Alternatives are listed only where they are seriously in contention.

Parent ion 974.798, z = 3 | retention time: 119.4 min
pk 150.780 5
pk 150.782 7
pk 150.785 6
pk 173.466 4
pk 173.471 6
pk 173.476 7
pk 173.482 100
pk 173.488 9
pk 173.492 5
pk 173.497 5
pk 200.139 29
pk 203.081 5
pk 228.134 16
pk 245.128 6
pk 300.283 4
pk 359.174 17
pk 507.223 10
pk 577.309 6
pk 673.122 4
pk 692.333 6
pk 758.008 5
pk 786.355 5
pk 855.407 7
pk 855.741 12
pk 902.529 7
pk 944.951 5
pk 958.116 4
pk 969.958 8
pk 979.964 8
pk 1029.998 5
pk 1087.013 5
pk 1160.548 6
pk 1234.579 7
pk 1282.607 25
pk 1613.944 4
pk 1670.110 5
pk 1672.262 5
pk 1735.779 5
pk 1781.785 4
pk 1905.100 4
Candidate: NLMPFFDVAYQGFATGDLDKDAYAPR, 0.90
Modified residues: none; Molecular formula: C134H192N32O40S; Monoisotopic mass: 2921.3694 Da; Explained intensity: 39%; Source protein: Aspartate aminotransferase (CHLRE_02g097900v5, A8I263); Protein's organism: Chlamydomonas reinhardtii; Residues whose order the peaks leave open: N1-L2, P4-F5, D7-V8, A9-K20, A22-R26
Peaks accounted for: 200.139 = a2, 228.134 = b2, 245.128 = y4-NH3++, 359.174 = b3, 507.223 = internal-PFFD, 577.309 = y5, 692.333 = y6, 855.407 = y23+++, 855.741 = y23+++ 13C, 979.964 = y18++, 1087.013 = y20++, 1160.548 = y21++, 1282.607 = y23++

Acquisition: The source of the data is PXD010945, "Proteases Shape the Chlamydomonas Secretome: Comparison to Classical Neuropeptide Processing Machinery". The biological source of the sample is Chlamydomonas reinhardtii. The sample: material: soluble secretome of mating gametes; extract: SDS-PAGE gel slice, tryptic digest. The digestion used trypsin. Mass spectrometer Orbitrap Fusion, fragmentation HCD.